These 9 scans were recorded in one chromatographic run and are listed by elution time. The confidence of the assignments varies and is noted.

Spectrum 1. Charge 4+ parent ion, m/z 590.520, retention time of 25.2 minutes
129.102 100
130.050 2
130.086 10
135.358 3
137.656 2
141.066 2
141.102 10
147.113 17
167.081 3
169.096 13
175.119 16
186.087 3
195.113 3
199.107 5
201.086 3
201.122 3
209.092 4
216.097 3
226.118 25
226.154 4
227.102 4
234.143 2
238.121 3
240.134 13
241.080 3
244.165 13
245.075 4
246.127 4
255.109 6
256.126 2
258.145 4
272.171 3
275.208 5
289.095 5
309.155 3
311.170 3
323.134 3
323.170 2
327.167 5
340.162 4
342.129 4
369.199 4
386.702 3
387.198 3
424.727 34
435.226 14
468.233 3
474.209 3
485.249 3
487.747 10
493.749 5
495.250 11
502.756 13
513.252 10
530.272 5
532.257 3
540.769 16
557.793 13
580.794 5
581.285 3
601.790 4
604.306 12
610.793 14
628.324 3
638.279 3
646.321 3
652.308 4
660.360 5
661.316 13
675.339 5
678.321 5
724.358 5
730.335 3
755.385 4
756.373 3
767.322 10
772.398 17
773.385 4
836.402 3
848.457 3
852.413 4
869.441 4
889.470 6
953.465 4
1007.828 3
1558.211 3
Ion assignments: 175.119 [y1+], 369.199 [y3+], 848.457 [y7+], 424.727 [y7++], 530.272 [b4+], 755.385 [b6+], 869.441 [b7+], 435.226 [b7++], 502.756 [y9-H3PO4++], 610.793 [y11-H3PO4++], 661.316 [y12-H3PO4++], 513.252 [b4-NH3+], 852.413 [b7-NH3+], 340.162 [int(PQN)]
Best candidate: KLC(cam)QPQNATTDSS(ph)PPREHGR, 70%; alternatively KLC(cam)QPQNATTDS(ph)SPPREHGR, 20%
The site of the modification is ambiguous.
Protein match: RNA polymerase II elongation factor ELL (Ell, O08856)

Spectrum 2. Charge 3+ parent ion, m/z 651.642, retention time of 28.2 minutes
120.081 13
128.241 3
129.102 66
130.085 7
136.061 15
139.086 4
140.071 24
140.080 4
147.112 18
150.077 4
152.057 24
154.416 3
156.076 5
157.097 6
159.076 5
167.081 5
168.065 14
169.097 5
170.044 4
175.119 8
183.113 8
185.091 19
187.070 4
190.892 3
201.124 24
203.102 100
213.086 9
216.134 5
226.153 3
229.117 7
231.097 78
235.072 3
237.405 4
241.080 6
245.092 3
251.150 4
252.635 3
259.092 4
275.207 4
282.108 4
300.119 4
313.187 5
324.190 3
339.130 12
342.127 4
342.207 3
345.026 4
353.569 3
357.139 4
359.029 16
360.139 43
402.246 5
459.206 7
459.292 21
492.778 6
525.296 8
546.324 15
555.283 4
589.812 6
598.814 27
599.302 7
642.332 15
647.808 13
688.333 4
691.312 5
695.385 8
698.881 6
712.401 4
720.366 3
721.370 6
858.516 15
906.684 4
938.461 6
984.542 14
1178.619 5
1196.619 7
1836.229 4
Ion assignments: 147.112 [y1+], 275.207 [y2+], 459.292 [y4+], 546.324 [y5+], 647.808 [y12++], 691.312 [y13++], 231.097 [b2+], 360.139 [b3+], 459.206 [b4+], 129.102 [y1-H2O+], 130.085 [y1-NH3+], 984.542 [y10-H3PO4+], 492.778 [y10-H3PO4++], 1196.619 [y12-H3PO4+], 598.814 [y12-H3PO4++], 642.332 [y13-H3PO4++], 698.881 [y14-H3PO4++], 213.086 [b2-H2O+], 342.127 [b3-H2O+], 203.102 [a2+], 157.097 [int(SP-CO)], 167.081 [int(SP-H2O)], 183.113 [int(LS-H2O)], 185.091 [int(SP)], 201.124 [int(LS)], 216.134 [int(SK)], 229.117 [int(EV)], 241.080 [int(EE-H2O)], 259.092 [int(EE)], 282.108 [int(SPD-H2O)], 300.119 [int(SPD)], 313.187 [int(PSK)], 357.139 [int(SPDG)]
Best candidate: TEEVLSPDGS(ph)PSKSPSKK, 90%; alternatively TEEVLSPDGSPS(ph)KSPSKK, 10%
The site of the modification is ambiguous.
Modifications: phosphorylation on S10; Protein match: Gamma-adducin (Add3, Q9QYB5); Residues the ladder does not order: T1-E2, P7-K13, P15-S16

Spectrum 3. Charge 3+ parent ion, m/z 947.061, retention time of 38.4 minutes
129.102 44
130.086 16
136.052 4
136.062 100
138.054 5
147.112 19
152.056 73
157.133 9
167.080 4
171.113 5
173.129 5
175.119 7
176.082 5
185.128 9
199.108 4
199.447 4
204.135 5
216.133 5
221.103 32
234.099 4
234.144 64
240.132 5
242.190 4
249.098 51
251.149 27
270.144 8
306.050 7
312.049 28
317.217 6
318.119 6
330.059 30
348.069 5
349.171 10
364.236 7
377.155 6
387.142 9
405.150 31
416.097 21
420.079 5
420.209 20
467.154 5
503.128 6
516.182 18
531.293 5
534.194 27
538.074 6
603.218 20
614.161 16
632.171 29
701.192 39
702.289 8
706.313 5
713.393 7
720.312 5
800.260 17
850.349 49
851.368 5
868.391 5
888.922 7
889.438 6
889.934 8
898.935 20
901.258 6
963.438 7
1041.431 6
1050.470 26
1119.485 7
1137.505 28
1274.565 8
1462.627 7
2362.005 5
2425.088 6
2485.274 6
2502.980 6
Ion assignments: 147.112 [y1+], 234.144 [y2+], 349.171 [y3+], 420.209 [y4+], 850.349 [y9+], 963.438 [y10+], 1050.470 [y11+], 1137.505 [y12+], 1274.565 [y13+], 1462.627 [y15+], 249.098 [b2+], 416.097 [b3+], 503.128 [b4+], 632.171 [b5+], 129.102 [y1-H2O+], 130.086 [y1-NH3+], 216.133 [y2-H2O+], 1119.485 [y12-H2O+], 318.119 [b3-H3PO4+], 405.150 [b4-H3PO4+], 534.194 [b5-H3PO4+], 614.161 [b5-H2O+], 701.192 [b6-H2O+], 800.260 [b7-H2O+], 221.103 [a2+], 171.113 [int(IG)]
Best candidate: (pyro)-QHS(ph)SESVSSINSATSHSSIGSGNDADSK, 98%
Modifications: cyclisation to pyroglutamate on the N-terminus and phosphorylation on S3; Protein match: Neuron navigator 3 (Nav3, Q80TN7); Residues the ladder does not order: Q1-H2, S6-A13, T14-S15, G20-D24

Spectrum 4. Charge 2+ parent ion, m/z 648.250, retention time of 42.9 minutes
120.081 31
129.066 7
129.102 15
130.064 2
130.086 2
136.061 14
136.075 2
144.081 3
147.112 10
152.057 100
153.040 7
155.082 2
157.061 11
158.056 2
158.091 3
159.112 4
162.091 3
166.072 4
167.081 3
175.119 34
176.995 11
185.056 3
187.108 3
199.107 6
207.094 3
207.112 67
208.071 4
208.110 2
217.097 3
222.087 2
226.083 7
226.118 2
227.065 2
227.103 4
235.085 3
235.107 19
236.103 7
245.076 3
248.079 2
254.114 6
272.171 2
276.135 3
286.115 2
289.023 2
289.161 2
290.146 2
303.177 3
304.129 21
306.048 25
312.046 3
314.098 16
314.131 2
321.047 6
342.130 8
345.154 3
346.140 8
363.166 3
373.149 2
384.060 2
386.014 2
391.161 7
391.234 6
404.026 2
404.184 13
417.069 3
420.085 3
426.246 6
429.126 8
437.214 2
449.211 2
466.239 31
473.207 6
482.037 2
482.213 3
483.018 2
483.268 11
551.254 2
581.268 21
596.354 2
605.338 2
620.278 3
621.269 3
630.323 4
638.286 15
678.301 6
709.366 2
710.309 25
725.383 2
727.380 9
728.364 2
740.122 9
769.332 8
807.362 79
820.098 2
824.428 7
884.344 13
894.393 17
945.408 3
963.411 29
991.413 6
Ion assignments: 175.119 [y1+], 303.177 [y2+], 466.239 [y3+], 581.268 [y4+], 710.309 [y5+], 807.362 [y6+], 404.184 [y6++], 894.393 [y7+], 235.107 [b2+], 158.091 [y1-NH3+], 449.211 [y3-NH3+], 963.411 [y8-H3PO4+], 482.213 [y8-H3PO4++], 217.097 [b2-H2O+], 304.129 [b3-H3PO4+], 391.161 [b4-H3PO4+], 207.112 [a2+], 199.107 [int(PE-CO)], 227.065 [int(ED-H2O)], 227.103 [int(PE)], 245.076 [int(ED)], 314.131 [int(SPE)], 342.130 [int(PED)], 120.081 [F immonium], 136.075 [Y immonium]
Best candidate: SFS(ph)SPEDYQR, 98%
Modifications: phosphorylation on S3; Protein match: RNA-binding protein 7 (Rbm7, Q9CQT2); Residues the ladder does not order: S1-F2

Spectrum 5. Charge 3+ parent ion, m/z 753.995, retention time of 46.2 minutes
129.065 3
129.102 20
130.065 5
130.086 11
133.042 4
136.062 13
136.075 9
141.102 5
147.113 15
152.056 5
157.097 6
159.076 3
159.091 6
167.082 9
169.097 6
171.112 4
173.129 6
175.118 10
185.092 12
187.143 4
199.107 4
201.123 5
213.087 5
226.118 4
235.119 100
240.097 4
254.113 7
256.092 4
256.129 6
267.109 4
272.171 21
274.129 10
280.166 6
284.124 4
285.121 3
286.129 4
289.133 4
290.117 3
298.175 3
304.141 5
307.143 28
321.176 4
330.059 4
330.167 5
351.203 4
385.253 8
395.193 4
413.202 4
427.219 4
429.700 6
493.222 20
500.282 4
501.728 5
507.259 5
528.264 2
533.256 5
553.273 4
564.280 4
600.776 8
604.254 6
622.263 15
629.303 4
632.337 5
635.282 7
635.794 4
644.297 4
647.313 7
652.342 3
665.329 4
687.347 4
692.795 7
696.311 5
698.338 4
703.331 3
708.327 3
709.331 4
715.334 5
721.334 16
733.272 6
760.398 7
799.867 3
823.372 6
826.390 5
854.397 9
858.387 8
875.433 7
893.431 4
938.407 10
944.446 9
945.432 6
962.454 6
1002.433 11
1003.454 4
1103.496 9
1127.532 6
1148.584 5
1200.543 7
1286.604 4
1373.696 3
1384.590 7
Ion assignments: 147.113 [y1+], 307.143 [y2+], 493.222 [y3+], 622.263 [y4+], 721.334 [y5+], 858.387 [y6+], 429.700 [y6++], 945.432 [y7+], 1002.433 [y8+], 501.728 [y8++], 1103.496 [y9+], 1200.543 [y10+], 600.776 [y10++], 235.119 [b2+], 564.280 [b5+], 665.329 [b6+], 893.431 [b8+], 129.102 [y1-H2O+], 130.086 [y1-NH3+], 289.133 [y2-H2O+], 290.117 [y2-NH3+], 604.254 [y4-H2O+], 703.331 [y5-H2O+], 635.282 [y11-H3PO4++], 733.272 [y12-NH3++], 799.867 [y14-H3PO4++], 304.141 [b3-H2O+], 647.313 [b6-H2O+], 760.398 [b7-H2O+], 875.433 [b8-H2O+], 962.454 [b9-H3PO4+], 1384.590 [b13-H2O+], 692.795 [b13-H2O++], 157.097 [int(PS-CO)], 159.076 [int(TG)], 167.082 [int(PS-H2O)], 171.112 [int(PT-CO)], 173.129 [int(SI-CO)], 185.092 [int(PS)], 199.107 [int(PT)], 201.123 [int(SI)], 256.129 [int(PTG)], 280.166 [int(PSI-H2O)], 298.175 [int(PSI)], 330.167 [int(SIE)], 427.219 [int(PSIE)], 528.264 [int(PSIET)], 133.042 [C(cam) immonium], 159.091 [W immonium]
Best candidate: HPSIETLDS(ph)PTGSHVEWC(cam)K, 99%
Modifications: phosphorylation on S9 and carbamidomethylation on C18; Protein match: Phosphatidylinositol-3-phosphate phosphatase MTMR1 (Mtmr1, Q9Z2C4); Residues the ladder does not order: H1-P2, S3-E5, L7-D8

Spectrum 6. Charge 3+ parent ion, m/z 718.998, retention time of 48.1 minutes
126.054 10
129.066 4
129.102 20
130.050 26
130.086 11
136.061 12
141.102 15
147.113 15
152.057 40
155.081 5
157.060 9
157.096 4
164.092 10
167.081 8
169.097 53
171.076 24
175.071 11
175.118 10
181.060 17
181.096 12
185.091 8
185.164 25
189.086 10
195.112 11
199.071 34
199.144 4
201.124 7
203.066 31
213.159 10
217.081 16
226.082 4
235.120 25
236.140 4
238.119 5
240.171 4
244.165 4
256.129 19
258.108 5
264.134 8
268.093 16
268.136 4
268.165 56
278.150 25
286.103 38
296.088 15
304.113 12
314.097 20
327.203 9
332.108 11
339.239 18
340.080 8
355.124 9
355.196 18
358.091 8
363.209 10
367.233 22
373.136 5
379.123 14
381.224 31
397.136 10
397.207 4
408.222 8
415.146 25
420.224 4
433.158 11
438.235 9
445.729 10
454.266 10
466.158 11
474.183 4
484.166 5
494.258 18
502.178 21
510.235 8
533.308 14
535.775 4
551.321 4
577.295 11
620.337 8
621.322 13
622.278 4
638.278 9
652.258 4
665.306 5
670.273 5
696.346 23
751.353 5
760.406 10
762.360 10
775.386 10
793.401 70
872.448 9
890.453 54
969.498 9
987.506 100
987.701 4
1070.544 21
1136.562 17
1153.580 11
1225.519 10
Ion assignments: 147.113 [y1+], 381.224 [y3+], 696.346 [y6+], 793.401 [y7+], 397.207 [y7++], 890.453 [y8+], 445.729 [y8++], 987.506 [y9+], 494.258 [y9++], 130.050 [b1+], 217.081 [b2+], 332.108 [b3+], 433.158 [b4+], 129.102 [y1-H2O+], 130.086 [y1-NH3+], 775.386 [y7-H2O+], 872.448 [y8-H2O+], 969.498 [y9-H2O+], 1070.544 [y10-H3PO4+], 535.775 [y10-H3PO4++], 199.071 [b2-H2O+], 314.097 [b3-H2O+], 415.146 [b4-H2O+], 502.178 [b5-H2O+], 670.273 [b7-H2O+], 189.086 [a2+], 304.113 [a3+], 238.119 [int(SPA-H2O)], 256.129 [int(SPA)], 268.165 [int(PAV)], 355.196 [int(SPAV)], 367.233 [int(PAVV)], 510.235 [int(PPPSM)]
Best candidate: (ac)-SSDTSPAVVTT(ph)PPPPSMPHK, 95%
Modifications: acetylation on the N-terminus and phosphorylation on T11; Protein match: Gamma-adducin (Add3, Q9QYB5); Residues the ladder does not order: S5-T11, P15-M17, P18-H19

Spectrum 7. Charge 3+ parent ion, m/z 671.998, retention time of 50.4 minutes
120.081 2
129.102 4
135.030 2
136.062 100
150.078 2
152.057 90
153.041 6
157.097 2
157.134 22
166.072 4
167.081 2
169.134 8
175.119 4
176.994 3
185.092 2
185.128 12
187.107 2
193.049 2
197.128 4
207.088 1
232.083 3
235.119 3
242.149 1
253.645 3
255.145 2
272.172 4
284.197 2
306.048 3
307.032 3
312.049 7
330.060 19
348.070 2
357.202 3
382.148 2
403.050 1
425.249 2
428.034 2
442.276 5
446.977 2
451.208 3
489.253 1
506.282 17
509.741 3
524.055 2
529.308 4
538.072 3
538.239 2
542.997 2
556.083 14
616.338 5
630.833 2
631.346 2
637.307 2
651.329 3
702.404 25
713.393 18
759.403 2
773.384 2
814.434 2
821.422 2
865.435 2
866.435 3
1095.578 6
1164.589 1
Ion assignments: 175.119 [y1+], 442.276 [y4+], 529.308 [y5+], 616.338 [y6+], 713.393 [y7+], 357.202 [y7++], 814.434 [y8+], 1095.578 [y11+], 185.128 [b2+], 284.197 [b3+], 425.249 [y4-NH3+], 1164.589 [y12-H3PO4+], 651.329 [y13-H3PO4++], 866.435 [y17-H3PO4++], 821.422 [b8-H3PO4+], 157.134 [a2+], 120.081 [F immonium]
Best candidate: AIVSPFHS(ph)PPSTPSSPGIR, 95%
Modifications: phosphorylation on S8; Protein match: CapZ-interacting protein (Rcsd1, Q3UZA1); Residues the ladder does not order: A1-I2, S4-S8, P9-S11, P16-I18

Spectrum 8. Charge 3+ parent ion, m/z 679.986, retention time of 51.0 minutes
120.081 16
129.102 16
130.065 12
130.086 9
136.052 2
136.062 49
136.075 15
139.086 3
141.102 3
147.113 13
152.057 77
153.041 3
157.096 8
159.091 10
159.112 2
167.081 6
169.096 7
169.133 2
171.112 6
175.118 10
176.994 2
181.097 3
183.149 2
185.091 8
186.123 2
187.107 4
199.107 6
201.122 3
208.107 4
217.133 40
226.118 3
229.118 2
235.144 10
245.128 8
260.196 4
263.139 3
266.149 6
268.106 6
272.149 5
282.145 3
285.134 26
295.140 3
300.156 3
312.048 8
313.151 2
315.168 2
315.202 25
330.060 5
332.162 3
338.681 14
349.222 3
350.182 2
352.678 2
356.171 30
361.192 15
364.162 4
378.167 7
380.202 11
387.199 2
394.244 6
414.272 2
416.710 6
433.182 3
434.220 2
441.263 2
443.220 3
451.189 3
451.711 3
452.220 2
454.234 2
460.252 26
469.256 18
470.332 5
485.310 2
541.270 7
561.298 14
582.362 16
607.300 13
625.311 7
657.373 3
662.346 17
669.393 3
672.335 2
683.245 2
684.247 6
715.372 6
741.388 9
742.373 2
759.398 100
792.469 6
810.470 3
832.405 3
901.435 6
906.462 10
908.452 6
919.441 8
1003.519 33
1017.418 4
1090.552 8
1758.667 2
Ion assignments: 175.118 [y1+], 460.252 [y4+], 561.298 [y5+], 662.346 [y6+], 759.398 [y7+], 380.202 [y7++], 906.462 [y8+], 1003.519 [y9+], 1090.552 [y10+], 285.134 [b2+], 356.171 [b3+], 469.256 [b4+], 443.220 [y4-NH3+], 272.149 [y5-H2O++], 741.388 [y7-H2O+], 742.373 [y7-NH3+], 625.311 [b6-H3PO4+], 1017.418 [b9-H2O+], 441.263 [a4+], 282.145 [int(PTT-H2O)], 295.140 [int(PQS-H2O)], 300.156 [int(PTT)], 313.151 [int(PQS)], 332.162 [int(SPF)], 120.081 [F immonium]
Best candidate: FHALSS(ph)PQSPFPTTPTSR, 70%; alternatively FHALS(ph)SPQSPFPTTPTSR, 25%
The site of the modification is ambiguous.
Protein match: Signal-induced proliferation-associated 1-like protein 1 (Sipa1l1, Q8C0T5)

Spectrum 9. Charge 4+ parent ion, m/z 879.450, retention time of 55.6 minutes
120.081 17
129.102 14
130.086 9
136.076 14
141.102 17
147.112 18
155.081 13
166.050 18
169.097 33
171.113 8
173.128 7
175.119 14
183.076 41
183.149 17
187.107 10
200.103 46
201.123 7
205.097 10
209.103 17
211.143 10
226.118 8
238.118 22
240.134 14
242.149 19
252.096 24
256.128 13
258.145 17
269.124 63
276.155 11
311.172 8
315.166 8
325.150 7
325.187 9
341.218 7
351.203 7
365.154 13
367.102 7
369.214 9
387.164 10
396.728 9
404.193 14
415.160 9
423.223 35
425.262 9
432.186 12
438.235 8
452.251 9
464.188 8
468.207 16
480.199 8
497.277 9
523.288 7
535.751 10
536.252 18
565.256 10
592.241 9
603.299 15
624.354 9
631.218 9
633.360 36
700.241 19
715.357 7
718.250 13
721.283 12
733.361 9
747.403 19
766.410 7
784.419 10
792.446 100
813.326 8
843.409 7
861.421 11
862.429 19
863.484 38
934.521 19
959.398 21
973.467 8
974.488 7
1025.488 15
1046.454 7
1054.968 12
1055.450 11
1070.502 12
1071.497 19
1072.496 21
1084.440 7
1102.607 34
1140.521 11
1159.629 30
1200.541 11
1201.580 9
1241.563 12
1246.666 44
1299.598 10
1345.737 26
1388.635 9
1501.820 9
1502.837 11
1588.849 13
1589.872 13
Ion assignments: 175.119 [y1+], 425.262 [y3+], 624.354 [y5+], 792.446 [y7+], 396.728 [y7++], 863.484 [y8+], 934.521 [y9+], 1102.607 [y11+], 1159.629 [y12+], 1246.666 [y13+], 1345.737 [y14+], 1501.820 [y16+], 1588.849 [y17+], 209.103 [b2+], 631.218 [b6+], 718.250 [b7+], 959.398 [b9+], 480.199 [b9++], 1072.496 [b10+], 565.256 [b11++], 1200.541 [b12+], 1299.598 [b13+], 365.154 [b4-H3PO4+], 700.241 [b7-H2O+], 733.361 [b8-H3PO4+], 813.326 [b8-H2O+], 861.421 [b9-H3PO4+], 974.488 [b10-H3PO4+], 1055.450 [b10-NH3+], 226.118 [int(GPA)], 238.118 [int(PAS-H2O)], 240.134 [int(PAA)], 242.149 [int(LGA)], 256.128 [int(PAS)], 258.145 [int(AVS)], 311.172 [int(PAAA)], 315.166 [int(GAVS)], 341.218 [int(LGAV)], 369.214 [int(PASL)]
Best candidate: AHSS(ph)PASLQLGAVSPGTLTASGVVSGPAAAPAAQHLR, 70%; alternatively AHS(ph)SPASLQLGAVSPGTLTASGVVSGPAAAPAAQHLR, 25%
The site of the modification is ambiguous.
Protein match: Transcriptional coactivator YAP1 (Yap1, P46938)

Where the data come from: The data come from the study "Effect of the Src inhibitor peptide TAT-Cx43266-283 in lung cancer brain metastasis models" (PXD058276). The specimen is from Mus musculus. The sample: extract: phosphopeptides (titanium dioxide enrichment). Enzyme used for proteolysis: trypsin. Instrument of acquisition: Q Exactive.